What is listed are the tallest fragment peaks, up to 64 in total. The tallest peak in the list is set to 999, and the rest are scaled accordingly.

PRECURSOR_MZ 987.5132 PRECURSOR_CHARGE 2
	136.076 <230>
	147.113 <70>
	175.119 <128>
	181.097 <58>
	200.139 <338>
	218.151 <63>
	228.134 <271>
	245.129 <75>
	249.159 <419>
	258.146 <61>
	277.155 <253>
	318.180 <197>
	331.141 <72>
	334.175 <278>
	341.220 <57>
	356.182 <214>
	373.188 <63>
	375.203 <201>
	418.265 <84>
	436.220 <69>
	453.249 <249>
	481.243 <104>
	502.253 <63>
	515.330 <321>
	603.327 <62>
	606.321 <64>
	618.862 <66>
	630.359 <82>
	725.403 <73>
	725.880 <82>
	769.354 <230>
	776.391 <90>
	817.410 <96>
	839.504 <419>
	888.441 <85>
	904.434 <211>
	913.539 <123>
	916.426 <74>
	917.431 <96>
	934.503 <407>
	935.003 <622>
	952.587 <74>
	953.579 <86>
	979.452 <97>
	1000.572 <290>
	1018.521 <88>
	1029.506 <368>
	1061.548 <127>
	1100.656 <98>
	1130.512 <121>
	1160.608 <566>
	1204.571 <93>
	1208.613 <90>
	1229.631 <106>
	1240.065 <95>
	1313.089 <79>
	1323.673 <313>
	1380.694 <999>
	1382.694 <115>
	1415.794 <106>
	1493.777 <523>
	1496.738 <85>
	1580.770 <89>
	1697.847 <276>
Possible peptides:
1. YIGFLGYC(+57.02)SGLIDNLIR: confident
Elemental formula: C91H140N22O25S; Calculated monoisotopic mass: 1973.0081 Da; Precursor error: +1.9 ppm; Intensity explained: 55%; Cleavages seen: 11 of 16; Neutral mass: 1973.012 Da
Assignments:
	136.076 <230> imm. Y
	147.113 <70> unassigned
	175.119 <128> y1
	181.097 <58> unassigned
	200.139 <338> int NL-CO
	218.151 <63> unassigned
	228.134 <271> int NL
	245.129 <75> unassigned
	249.159 <419> a2
	258.146 <61> int SGL
	277.155 <253> b2
	318.180 <197> int IGF
	331.141 <72> unassigned
	334.175 <278> b3
	341.220 <57> int NLI
	356.182 <214> unassigned
	373.188 <63> unassigned
	375.203 <201> int GFLG
	418.265 <84> unassigned
	436.220 <69> unassigned
	453.249 <249> a4
	481.243 <104> b4
	502.253 <63> unassigned
	515.330 <321> y4
	603.327 <62> unassigned
	606.321 <64> unassigned
	618.862 <66> unassigned
	630.359 <82> y5
	725.403 <73> unassigned
	725.880 <82> unassigned
	769.354 <230> unassigned
	776.391 <90> unassigned
	817.410 <96> unassigned
	839.504 <419> y7-NH3
	888.441 <85> unassigned
	904.434 <211> unassigned
	913.539 <123> y8
	916.426 <74> unassigned
	917.431 <96> unassigned
	934.503 <407> unassigned
	935.003 <622> unassigned
	952.587 <74> unassigned
	953.579 <86> unassigned
	979.452 <97> unassigned
	1000.572 <290> y9
	1018.521 <88> unassigned
	1029.506 <368> unassigned
	1061.548 <127> unassigned
	1100.656 <98> unassigned
	1130.512 <121> unassigned
	1160.608 <566> y10
	1204.571 <93> unassigned
	1208.613 <90> unassigned
	1229.631 <106> unassigned
	1240.065 <95> unassigned
	1313.089 <79> unassigned
	1323.673 <313> y11
	1380.694 <999> y12
	1382.694 <115> unassigned
	1415.794 <106> unassigned
	1493.777 <523> y13
	1496.738 <85> unassigned
	1580.770 <89> unassigned
	1697.847 <276> unassigned

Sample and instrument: The sample originates from Homo sapiens. The peptide ions were fragmented by HCD.